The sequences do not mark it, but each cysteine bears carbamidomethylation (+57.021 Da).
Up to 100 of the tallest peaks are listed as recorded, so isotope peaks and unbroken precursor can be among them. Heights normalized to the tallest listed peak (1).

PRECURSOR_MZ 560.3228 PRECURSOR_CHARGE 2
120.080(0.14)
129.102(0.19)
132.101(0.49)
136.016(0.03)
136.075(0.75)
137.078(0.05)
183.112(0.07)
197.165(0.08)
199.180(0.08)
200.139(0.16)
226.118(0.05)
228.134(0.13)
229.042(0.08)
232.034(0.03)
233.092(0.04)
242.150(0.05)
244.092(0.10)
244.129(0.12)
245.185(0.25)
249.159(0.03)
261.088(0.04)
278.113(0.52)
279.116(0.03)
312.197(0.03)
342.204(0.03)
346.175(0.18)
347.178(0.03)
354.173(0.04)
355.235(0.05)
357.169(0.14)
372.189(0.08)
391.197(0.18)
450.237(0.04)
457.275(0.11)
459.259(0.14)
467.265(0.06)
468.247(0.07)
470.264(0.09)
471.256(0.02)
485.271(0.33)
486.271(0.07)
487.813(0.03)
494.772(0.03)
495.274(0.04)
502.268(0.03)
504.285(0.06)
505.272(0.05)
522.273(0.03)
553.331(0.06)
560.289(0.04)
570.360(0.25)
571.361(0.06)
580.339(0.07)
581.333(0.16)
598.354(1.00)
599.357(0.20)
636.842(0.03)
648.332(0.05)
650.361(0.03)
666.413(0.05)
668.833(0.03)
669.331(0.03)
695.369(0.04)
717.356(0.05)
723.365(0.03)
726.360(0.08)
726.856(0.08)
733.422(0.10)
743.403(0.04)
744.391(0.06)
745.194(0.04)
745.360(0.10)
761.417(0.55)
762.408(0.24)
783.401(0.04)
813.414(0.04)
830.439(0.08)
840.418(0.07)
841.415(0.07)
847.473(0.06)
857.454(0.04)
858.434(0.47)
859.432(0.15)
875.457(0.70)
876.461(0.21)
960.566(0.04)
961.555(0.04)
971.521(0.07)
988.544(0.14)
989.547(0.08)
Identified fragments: y(1) +L = 132.101, y(2) +L = 245.185, b(2) +KD = 244.129, b(3) +Q = 372.189, b(4) +L = 485.271, b(5) +I = 598.354, b(6) +Y = 761.417, b(7) +N = 875.457, b(8) +L = 988.544, b(8)^2 = 494.772, y(3)-NH3 = 342.204, b(2)-H2O = 226.118, b(3)-H2O = 354.173, b(4)-H2O = 467.265, b(4)-NH3 = 468.247, b(5)-H2O = 580.339, b(5)-NH3 = 581.333, b(6)-H2O = 743.403, b(6)-NH3 = 744.391, b(7)-H2O = 857.454, b(7)-NH3 = 858.434, b(8)-NH3 = 971.521, a(4) = 457.275, a(5) = 570.360, a(6) = 733.422, int(NL-CO) = 200.139, int(NL) = 228.134, int(QL) = 242.150, int(DQ) = 244.092, int(YN) = 278.113, int(QLI) = 355.235, int(IYN) = 391.197, Imm-Y = 136.075, Imm-Y 13C = 137.078, int(YN) 13C = 279.116, b(4) 13C = 486.271, a(5) 13C = 571.361, b(5) 13C = 599.357, b(7)-NH3 13C = 859.432, b(7) 13C = 876.461, b(8) 13C = 989.547
Match: KDQLIYNLL
Confidence: almost certain
Alternative assignments: none
Modified residues: none
Elemental formula: C52H86N12O15
Calculated mass: 1118.6336 Da
Backbone bonds with an ion: 7 of 8
Source protein: L-lactate dehydrogenase A chain (LDHA, P00338)
Residues: 5-13
Taxon: Homo sapiens
Neutral mass: 1118.631 Da

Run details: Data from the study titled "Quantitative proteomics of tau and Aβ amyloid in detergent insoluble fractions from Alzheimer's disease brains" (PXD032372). The sample under study is from Homo sapiens. Sample conditions: material: frontal cortex; clinical group: Alzheimer's disease. Cleaved with Lys-N. Acquisition: HCD on Orbitrap Eclipse.